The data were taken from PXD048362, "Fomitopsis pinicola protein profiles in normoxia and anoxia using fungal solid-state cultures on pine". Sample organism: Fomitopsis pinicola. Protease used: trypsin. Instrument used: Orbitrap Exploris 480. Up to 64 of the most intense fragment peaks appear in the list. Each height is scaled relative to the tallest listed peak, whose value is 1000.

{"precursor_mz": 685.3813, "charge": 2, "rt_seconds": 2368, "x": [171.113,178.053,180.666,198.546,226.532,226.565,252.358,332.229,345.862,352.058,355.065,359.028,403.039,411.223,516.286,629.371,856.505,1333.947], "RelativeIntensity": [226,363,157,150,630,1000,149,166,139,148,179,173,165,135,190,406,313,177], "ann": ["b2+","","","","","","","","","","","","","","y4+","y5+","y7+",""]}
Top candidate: LGANSANIIVQNR (probable)
Modifications: none; Elemental formula: C57H100N20O19; Theoretical neutral mass: 1368.7474 Da; Mass error: +0.5 ppm; Explained intensity: 23%; Observed mass: 1368.748 Da